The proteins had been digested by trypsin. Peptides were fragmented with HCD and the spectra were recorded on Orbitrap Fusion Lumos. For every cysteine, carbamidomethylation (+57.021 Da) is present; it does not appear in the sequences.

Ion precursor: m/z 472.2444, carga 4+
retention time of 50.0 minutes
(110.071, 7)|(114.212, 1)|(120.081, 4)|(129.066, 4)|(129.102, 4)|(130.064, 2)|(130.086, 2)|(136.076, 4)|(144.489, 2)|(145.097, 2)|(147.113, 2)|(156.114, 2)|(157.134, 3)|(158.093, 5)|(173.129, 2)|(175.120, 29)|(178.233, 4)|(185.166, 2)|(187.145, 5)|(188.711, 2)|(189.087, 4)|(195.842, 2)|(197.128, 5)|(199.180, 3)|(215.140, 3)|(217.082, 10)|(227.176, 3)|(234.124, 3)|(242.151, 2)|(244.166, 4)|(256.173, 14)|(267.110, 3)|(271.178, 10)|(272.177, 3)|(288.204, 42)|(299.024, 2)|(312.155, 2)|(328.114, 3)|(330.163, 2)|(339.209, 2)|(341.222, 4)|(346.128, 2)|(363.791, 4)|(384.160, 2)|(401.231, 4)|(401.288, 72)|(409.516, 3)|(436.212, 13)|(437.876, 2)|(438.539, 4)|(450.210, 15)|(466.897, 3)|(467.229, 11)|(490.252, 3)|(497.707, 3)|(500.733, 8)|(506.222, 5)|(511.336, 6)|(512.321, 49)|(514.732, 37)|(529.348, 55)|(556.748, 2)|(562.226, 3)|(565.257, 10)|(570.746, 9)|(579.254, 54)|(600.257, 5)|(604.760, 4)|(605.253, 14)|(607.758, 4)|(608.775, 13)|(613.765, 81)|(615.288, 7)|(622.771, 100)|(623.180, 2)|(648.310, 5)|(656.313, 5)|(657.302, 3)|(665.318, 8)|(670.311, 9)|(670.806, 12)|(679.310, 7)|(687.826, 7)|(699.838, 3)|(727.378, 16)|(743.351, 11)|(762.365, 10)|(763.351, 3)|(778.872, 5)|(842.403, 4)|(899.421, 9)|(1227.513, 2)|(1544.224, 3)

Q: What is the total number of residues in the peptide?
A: It contains 15 residues.

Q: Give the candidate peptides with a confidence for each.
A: NFRTENHEESIQILR
Confidence in the match: 0.99

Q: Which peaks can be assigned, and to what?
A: y1+ +R at 175.120, y2+ +L at 288.204, y3+ +I at 401.288, y4+ +Q at 529.348, y12+++ at 490.252, b5+ at 648.310, b6+ +N at 762.365, b7+ +H at 899.421, b7++ at 450.210, b8++ +E at 514.732, b9++ +E at 579.254, b10++ +S at 622.771, b11++ +I at 679.310, b12++ +Q at 743.351, y1-NH3+ at 158.093, y2-NH3+ at 271.178, y4-H2O+ at 511.336, y4-NH3+ at 512.321, b8-NH3++ at 506.222, b9-NH3++ at 570.746, b10-NH3+ at 1227.513, b10-H2O++ at 613.765, b11-H2O++ at 670.311, b11-NH3++ at 670.806, a2+ at 234.124, internal-ES-CO at 189.087, internal-IL-CO at 199.180, internal-ES at 217.082, internal-IL at 227.176, internal-IQ at 242.151, internal-HE at 267.110, internal-EES-H2O at 328.114, internal-EES at 346.128, imm H at 110.071, imm F at 120.081

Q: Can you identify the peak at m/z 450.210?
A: m/z 450.210: b7++, the first 7 residues (NFRTENH), charge 2+.

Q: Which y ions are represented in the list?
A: y1, y2, y3, y4 and y12.

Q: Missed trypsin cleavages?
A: Cleavage did not occur after R3; the total is 1.